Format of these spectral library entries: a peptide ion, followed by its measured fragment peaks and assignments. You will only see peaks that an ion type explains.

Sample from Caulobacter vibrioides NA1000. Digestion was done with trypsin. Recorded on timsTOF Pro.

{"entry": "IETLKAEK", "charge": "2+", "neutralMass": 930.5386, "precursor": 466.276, "ms2": [[258.145,0.07,"y2-H2O"],[329.180,0.10,"y3-H2O"],[344.178,0.04,"b3"],[347.188,0.21,"y3"],[400.729,0.03,"y7-H2O(2+)"],[409.736,0.06,"y7(2+)"],[414.269,0.07,"int. TLKA"],[475.290,0.22,"y4"],[588.375,0.09,"y5"],[671.405,0.06,"y6-H2O"],[689.420,1.00,"y6"],[785.429,0.04,"b7"],[800.447,0.21,"y7-H2O"],[818.458,0.44,"y7"],[931.542,0.36,"prec"]]}
Estimated confidence: 0.99

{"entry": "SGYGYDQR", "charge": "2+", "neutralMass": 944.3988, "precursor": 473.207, "ms2": [[286.147,0.01,"y2-NH3"],[290.112,0.03,"b3-H2O"],[303.177,0.24,"y2"],[311.135,0.01,"y5-NH3(2+)"],[401.179,0.04,"y6(2+)"],[418.201,0.10,"y3"],[421.180,0.02,"y7-NH3(2+)"],[581.266,0.11,"y4"],[620.276,0.01,"y5-H2O"],[621.257,0.07,"y5-NH3"],[625.220,0.02,"b6-H2O"],[638.287,1.00,"y5"],[801.351,0.17,"y6"],[858.373,0.05,"y7"]]}
Estimated confidence: 0.99